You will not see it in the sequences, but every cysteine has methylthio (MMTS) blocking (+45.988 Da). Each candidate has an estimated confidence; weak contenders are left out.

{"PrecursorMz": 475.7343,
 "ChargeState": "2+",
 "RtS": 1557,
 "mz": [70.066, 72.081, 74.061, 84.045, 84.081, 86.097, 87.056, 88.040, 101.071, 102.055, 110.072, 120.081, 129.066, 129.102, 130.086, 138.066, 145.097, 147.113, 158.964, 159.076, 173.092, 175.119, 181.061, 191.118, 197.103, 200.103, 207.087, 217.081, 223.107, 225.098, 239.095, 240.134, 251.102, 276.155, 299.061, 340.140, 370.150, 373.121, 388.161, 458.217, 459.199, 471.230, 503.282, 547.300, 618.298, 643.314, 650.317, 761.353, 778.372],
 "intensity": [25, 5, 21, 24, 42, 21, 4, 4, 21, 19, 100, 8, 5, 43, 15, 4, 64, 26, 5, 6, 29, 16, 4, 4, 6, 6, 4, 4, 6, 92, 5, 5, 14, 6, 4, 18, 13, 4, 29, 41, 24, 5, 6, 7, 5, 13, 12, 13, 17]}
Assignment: TAQM(ox)NLEK
Confidence: 0.99
Chemical formula: C38H67N11O15S; Calculated mass: 949.4539 Da; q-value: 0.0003; Neutral mass: 949.454 Da
Ions assigned: 74.06 = a(1) | 84.05 = imm(E-H2O) | 84.08 = imm(K-NH3) | 86.10 = imm(L/I) | 87.06 = imm(N) | 101.07 = imm(Q) | 102.06 = imm(E) | 129.10 = y(1)-H2O | 130.09 = y(1)-NH3 | 145.10 = a(2) | 147.11 = y(1) | 173.09 = b(2) | 276.16 = y(2) | 503.28 = y(4) | 650.32 = y(5) | 761.35 = y(6)-NH3 | 778.37 = y(6)

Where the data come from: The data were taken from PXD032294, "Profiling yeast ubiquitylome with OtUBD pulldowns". The sample analysed here came from Saccharomyces cerevisiae. Recorded for this sample: material: whole cell lysate, affinity pulldown eluate; medium: YPD; time: mid-exponential phase. Protein cleavage by trypsin. What were the spectra measured on? Q Exactive.